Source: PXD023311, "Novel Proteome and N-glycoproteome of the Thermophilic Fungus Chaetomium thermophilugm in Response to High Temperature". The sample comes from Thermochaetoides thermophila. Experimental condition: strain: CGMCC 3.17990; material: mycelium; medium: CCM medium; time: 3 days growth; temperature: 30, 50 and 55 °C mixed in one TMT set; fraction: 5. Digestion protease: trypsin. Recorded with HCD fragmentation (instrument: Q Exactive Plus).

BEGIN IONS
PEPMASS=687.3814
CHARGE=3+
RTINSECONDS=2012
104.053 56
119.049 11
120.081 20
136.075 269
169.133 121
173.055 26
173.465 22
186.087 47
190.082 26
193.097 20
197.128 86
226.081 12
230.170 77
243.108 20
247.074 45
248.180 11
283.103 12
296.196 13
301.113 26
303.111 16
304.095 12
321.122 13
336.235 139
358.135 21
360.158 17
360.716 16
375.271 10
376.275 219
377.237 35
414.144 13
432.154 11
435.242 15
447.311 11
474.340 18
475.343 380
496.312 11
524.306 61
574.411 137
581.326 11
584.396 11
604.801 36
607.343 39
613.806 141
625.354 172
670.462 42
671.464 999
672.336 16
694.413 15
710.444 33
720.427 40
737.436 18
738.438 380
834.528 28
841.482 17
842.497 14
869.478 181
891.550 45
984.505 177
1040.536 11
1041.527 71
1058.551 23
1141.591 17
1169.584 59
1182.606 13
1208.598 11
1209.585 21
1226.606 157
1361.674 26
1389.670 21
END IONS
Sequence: (tmt)-FFTLMDGQGYPVVK(tmt)
Reliability: near certain, 99%
Modifications: a TMT 6/10/11-plex tag on the N-terminus and a TMT 6/10/11-plex tag on K14 | Theoretical neutral mass: 2059.1218 Da | Backbone bonds with an ion: 13 of 13 | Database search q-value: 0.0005 | Species: Chaetomium thermophilum | Observed mass: 2059.122 Da
Fragment annotation:
mz,ion
104.05,M immonium
120.08,F immonium
136.08,Y immonium
169.13,int(PV-CO)
173.06,int(DG)
186.09,int(GQ)
197.13,int(PV)
230.17,tag ion
243.11,int(GQG)
247.07,int(MD)
296.20,int(PVV)
301.11,int(DGQ)
304.10,int(MDG)
336.24,y4++
358.14,int(DGQG)
360.16,int(LMD)
376.28,y1
377.24,b1
432.15,int(MDGQ)
475.34,y2
496.31,a2
524.31,b2
574.41,y3
607.34,b3-H2O
625.35,b3
671.46,y4
710.44,a4
720.43,b4-H2O
738.44,b4
834.53,y5
841.48,a5
869.48,b5
891.55,y6
984.51,b6
1041.53,b7
1141.59,a8
1169.58,b8
1208.60,b9-H2O
1209.59,b9-NH3
1226.61,b9
1361.67,a10
1389.67,b10